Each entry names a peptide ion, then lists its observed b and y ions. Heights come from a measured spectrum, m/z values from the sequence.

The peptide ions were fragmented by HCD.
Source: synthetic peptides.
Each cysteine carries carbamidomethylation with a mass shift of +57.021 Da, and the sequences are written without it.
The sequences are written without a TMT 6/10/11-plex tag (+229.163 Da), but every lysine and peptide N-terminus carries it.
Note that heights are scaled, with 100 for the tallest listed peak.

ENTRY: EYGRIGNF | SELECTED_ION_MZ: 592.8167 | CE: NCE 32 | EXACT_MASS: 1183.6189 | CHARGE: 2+
166.086[33] "y1"
280.129[22] "y2"
337.151[11] "y3"
359.213[100] "b1"
368.203[78] "b4^2"
453.256[11] "b6^2"
510.277[89] "b7^2"
522.276[33] "b2"
579.298[22] "b3"
663.357[22] "y6"
826.421[56] "y7"

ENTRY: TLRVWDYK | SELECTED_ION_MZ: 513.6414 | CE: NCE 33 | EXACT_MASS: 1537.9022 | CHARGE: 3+
300.705[14] "b3^2"
331.218[5] "b1"
376.276[21] "y1"
443.279[2] "b5^2"
444.302[5] "b2"
500.793[100] "b6^2"
539.339[67] "y2"
604.853[5] "y7^2"
654.366[21] "y3"
840.445[7] "y4"

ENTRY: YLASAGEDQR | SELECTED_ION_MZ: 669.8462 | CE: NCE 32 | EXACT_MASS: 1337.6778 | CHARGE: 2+
175.119[8] "y1"
303.178[100] "y2"
393.234[14] "b1"
418.204[4] "y3"
506.318[11] "b2"
577.355[11] "b3"
604.269[2] "y5"
664.387[7] "b4"
675.306[2] "y6"
735.424[6] "b5"
762.338[5] "y7"
792.445[4] "b6"
833.375[8] "y8"
921.488[7] "b7"
946.459[9] "y9"
1036.515[46] "b8"
1164.573[3] "b9"

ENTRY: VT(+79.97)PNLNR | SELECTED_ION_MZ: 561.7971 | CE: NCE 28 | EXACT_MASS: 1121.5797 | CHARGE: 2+
175.119[15] "y1"
289.162[4] "y2"
329.239[8] "b1"
402.246[3] "y3"
510.253[29] "b2"
613.342[100] "y5"
721.348[3] "b4"
834.432[2] "b5"
948.475[3] "b6"

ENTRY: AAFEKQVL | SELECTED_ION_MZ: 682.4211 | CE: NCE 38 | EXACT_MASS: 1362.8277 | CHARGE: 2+
132.102[2] "y1"
231.170[12] "y2"
301.207[63] "b1"
372.244[50] "b2"
503.310[37] "b5^2"
519.313[22] "b3"
567.340[100] "b6^2"
616.874[43] "b7^2"
648.355[34] "b4"
716.487[20] "y4"
845.529[9] "y5"
992.598[9] "y6"
1005.613[2] "b5"
1063.635[14] "y7"

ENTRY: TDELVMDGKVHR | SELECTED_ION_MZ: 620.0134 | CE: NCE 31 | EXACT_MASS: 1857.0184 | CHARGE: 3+
175.119[33] "y1"
312.178[4] "y2"
331.218[4] "b1"
413.266[100] "y5^2"
446.245[8] "b2"
575.287[8] "b3"
642.376[4] "y9^2"
688.371[10] "b4"
706.898[9] "y10^2"
724.397[9] "b9^2"
773.931[9] "b10^2"
787.440[5] "b5"
842.461[27] "b11^2"
1033.507[25] "b7"

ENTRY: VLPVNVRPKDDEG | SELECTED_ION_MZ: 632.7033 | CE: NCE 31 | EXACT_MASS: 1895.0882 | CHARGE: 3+
329.239[83] "b1"
442.323[100] "b2"
445.227[17] "y6^2"
504.332[75] "b7^2"
572.812[17] "y8^2"
638.444[33] "b4"
727.894[83] "y11^2"
752.487[33] "b5"
784.436[83] "y12^2"
889.446[50] "y6"

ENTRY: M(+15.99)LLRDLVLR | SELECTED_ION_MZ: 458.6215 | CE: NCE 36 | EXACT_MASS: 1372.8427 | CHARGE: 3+
175.119[100] "y1"
194.139[2] "y3^2"
250.681[1] "y4^2"
288.203[25] "y2"
377.206[16] "b1"
380.241[2] "b4^2"
386.245[8] "y6^2"
387.271[39] "y3"
437.755[16] "b5^2"
442.787[16] "y7^2"
490.290[21] "b2"
494.297[15] "b6^2"
499.329[31] "y8^2"
500.355[59] "y4"
543.831[16] "b7^2"
600.373[5] "b8^2"
603.374[6] "b3"
615.382[60] "y5"

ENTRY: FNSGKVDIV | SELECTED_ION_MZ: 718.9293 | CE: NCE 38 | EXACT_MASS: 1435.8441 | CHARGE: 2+
231.170[3] "y2"
377.239[11] "b1"
491.282[7] "b2"
496.800[9] "b5^2"
546.334[7] "b6^2"
578.314[3] "b3"
603.848[100] "b7^2"
635.335[2] "b4"
660.390[8] "b8^2"
802.524[1] "y5"
859.545[3] "y6"
946.577[3] "y7"
1060.620[5] "y8"

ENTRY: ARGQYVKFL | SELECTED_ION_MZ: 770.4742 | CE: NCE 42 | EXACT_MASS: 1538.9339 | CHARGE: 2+
301.207[65] "b1"
457.308[85] "b2"
514.330[29] "b3"
620.374[17] "y8^2"
631.393[100] "b7^2"
636.428[100] "y3"
642.388[29] "b4"
704.927[35] "b8^2"
805.452[48] "b5"
898.560[21] "y5"
904.520[67] "b6"
1083.640[38] "y7"

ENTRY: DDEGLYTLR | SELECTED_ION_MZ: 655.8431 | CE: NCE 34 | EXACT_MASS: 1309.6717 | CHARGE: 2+
175.119[100] "y1"
288.203[12] "y2"
345.197[30] "b1"
389.251[8] "y3"
460.224[75] "b2"
552.314[7] "y4"
589.267[23] "b3"
646.288[34] "b4"
665.398[4] "y5"
722.420[39] "y6"
759.372[80] "b5"
851.462[53] "y7"
922.436[42] "b6"
966.489[30] "y8"
1023.483[31] "b7"
1136.567[15] "b8"